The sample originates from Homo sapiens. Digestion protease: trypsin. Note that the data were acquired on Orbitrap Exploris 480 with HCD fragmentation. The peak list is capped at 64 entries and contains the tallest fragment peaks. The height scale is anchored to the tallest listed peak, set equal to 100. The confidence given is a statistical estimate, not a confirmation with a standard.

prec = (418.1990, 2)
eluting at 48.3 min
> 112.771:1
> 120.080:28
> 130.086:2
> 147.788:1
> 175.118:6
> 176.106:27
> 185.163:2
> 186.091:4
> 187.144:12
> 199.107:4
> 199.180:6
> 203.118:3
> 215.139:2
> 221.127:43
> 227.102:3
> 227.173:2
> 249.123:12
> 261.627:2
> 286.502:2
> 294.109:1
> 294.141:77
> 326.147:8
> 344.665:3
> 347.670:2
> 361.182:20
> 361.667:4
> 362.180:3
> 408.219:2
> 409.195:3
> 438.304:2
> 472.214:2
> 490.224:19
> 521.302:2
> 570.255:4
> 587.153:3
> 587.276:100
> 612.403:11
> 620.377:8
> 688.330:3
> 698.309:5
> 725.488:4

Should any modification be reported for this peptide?
No modifications to list.

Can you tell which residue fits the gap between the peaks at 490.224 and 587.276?
The observed gap, 97.052, agrees with the residue mass of proline (P), 97.053.

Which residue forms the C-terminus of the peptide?
Arginine (R)

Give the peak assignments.
175.118 y(1)
361.182 y(3)
490.224 y(4)
587.276 y(5)
294.141 y(5)^2
688.330 y(6)
344.665 y(6)^2
249.123 b(2)
472.214 y(4)-H2O
570.255 y(5)-NH3
221.127 a(2)
409.195 precursor-H2O^2
199.107 int TP
227.102 int PE
120.080 Imm-F

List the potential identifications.
1. FTPEGER, 99%

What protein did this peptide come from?
Endoplasmic reticulum chaperone BiP (HSPA5, P11021), residues 68 to 74.

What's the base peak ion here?
Assignment for m/z 587.276: y(5), i.e. the last 5 residues (PEGER), charge 1+.

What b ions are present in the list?
b2.